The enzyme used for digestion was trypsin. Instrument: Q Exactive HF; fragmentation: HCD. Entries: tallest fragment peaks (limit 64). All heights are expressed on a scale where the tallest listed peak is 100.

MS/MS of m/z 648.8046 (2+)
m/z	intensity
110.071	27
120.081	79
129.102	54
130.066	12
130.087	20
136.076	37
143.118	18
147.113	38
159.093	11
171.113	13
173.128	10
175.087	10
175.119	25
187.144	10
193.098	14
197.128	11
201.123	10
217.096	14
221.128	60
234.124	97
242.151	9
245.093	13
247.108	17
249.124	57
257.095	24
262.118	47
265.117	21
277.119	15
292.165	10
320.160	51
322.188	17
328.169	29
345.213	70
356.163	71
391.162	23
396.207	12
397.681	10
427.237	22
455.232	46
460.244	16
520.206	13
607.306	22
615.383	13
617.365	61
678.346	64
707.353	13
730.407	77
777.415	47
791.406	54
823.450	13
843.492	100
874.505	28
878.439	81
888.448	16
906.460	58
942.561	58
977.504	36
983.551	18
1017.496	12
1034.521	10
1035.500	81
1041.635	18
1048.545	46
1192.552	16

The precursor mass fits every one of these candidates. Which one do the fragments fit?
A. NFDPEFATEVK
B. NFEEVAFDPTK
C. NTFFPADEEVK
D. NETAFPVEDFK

B

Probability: 90%
Labelled peaks: 120.081: imm. F, 129.102: y_1-H2O, 130.087: y_1-NH3, 147.113: y_1, 234.124: a_2, 245.093: b_2-NH3, 262.118: b_2, 345.213: y_3, 391.162: b_3, 460.244: y_4, 520.206: b_4, 607.306: y_5, 678.346: y_6, 777.415: y_7, 888.448: y_8-H2O, 906.460: y_8, 1017.496: y_9-H2O, 1035.500: y_9